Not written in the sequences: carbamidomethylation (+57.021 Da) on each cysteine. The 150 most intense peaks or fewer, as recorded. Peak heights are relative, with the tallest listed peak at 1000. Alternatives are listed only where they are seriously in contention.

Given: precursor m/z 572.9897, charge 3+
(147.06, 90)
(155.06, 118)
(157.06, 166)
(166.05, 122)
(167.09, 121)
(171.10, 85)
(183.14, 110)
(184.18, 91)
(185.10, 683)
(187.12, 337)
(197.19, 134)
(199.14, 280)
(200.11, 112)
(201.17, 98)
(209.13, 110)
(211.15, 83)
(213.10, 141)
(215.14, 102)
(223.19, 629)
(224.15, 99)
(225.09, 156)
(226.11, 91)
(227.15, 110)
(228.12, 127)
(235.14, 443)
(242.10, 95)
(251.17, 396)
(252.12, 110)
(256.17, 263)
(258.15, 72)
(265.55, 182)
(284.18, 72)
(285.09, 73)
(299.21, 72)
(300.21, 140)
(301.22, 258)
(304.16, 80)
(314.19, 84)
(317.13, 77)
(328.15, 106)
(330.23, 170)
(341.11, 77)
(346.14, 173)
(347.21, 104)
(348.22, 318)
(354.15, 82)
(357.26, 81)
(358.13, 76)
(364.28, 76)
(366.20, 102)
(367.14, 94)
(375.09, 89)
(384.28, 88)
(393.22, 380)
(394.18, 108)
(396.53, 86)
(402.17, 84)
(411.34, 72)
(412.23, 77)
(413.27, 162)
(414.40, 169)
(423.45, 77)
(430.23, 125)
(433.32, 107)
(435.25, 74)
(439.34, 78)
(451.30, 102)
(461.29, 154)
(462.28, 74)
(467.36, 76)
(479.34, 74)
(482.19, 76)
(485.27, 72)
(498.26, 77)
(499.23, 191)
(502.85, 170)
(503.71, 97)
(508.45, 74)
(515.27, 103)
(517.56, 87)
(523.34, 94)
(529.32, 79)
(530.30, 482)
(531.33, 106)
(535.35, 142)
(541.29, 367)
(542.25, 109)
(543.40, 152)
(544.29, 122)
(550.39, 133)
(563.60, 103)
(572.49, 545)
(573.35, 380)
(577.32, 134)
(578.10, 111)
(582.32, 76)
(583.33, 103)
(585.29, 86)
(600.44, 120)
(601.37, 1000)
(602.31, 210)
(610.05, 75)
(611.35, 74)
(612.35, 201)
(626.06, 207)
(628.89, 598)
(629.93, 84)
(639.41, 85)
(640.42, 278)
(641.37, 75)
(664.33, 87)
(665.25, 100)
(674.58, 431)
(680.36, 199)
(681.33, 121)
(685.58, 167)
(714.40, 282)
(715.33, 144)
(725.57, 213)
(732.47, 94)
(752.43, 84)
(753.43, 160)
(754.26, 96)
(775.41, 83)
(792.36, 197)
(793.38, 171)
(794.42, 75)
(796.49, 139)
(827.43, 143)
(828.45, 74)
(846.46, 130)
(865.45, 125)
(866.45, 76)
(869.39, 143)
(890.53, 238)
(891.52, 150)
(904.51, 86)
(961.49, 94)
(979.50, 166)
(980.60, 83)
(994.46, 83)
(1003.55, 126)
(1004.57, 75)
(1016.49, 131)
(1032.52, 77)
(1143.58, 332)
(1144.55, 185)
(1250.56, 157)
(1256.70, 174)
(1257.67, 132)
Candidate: LPHIIGGSDLIAHHAR[Label:13C(6)15N(4)] (secure, 99%)
Molecular formula: C70[13C]6H123N21[15N]4O20
Monoisotopic mass: 1715.9459 Da
Error: +0.8 ppm
Share of listed intensity explained: 31%
Source protein: Nibrin (NBN, O60934)
Neutral mass: 1715.947 Da
Identified fragments: 185.10 y1 +R[Label:13C(6)15N(4)]; 256.17 y2 +A; 393.22 y3 +H; 530.30 y4 +H; 601.37 y5 +A; 714.40 y6 +I; 827.43 y7 +L; 515.27 y9^2 +SD; 1143.58 y11 +GG; 1256.70 y12 +I; 628.89 y12^2; 685.58 y13^2 +I; 211.15 b2 +LP; 348.22 b3 +H; 461.29 b4 +I; 775.41 b8; 890.53 b9 +D; 1003.55 b10 +L; 583.33 y5-18; 330.23 b3-18; 183.14 a2; 394.18 y3 13C; 531.33 y4 13C; 602.31 y5 13C; 715.33 y6 13C; 828.45 y7 13C; 891.52 b9 13C; 1004.57 b10 13C; 1144.55 y11 13C; 1257.67 y12 13C

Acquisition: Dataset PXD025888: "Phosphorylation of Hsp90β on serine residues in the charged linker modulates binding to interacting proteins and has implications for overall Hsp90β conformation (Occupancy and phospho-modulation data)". The sample originates from Homo sapiens. The instrument in this experiment was Orbitrap Fusion. Fragment masses are of low resolution, good to about 0.5 m/z.